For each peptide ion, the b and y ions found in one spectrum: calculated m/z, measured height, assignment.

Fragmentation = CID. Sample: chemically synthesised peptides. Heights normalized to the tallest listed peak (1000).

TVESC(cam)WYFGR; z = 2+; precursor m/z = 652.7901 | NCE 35
201.123 160 b2
232.140 200 y2
330.166 130 b3
379.209 490 y3
417.198 60 b4
444.695 30 y6++
488.211 10 y7++
542.272 420 y4
552.732 580 y8++
577.229 80 b5
602.266 30 y9++
728.352 350 y5
763.308 110 b6
888.382 190 y6
926.371 140 b7
975.414 490 y7
1073.440 100 b8
1104.457 1000 y8
1130.461 30 b9

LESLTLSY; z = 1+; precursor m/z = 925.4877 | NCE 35
269.113 24 y2
330.166 49 b3
382.197 24 y3
443.250 61 b4
483.245 159 y4
544.298 293 b5
596.329 73 y5
657.382 1000 b6
683.361 195 y6
744.414 792 b7
812.404 12 y7

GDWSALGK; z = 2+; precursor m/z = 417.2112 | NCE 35
147.113 170 y1
173.056 310 b2
204.134 300 y2
317.218 190 y3
331.187 1000 y6++
359.135 200 b3
388.255 480 y4
446.167 140 b4
475.287 620 y5
517.204 110 b5
630.288 240 b6
661.367 960 y6
687.310 150 b7

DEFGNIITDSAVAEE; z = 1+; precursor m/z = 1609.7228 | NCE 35
676.294 70 b6
789.378 60 b7
821.352 80 y8
890.425 50 b8
934.436 100 y9
1005.452 90 b9
1047.520 30 y10
1092.484 80 b10
1163.521 260 b11
1218.585 80 y12
1262.590 1000 b12
1333.627 580 b13
1365.653 60 y13
1462.670 730 b14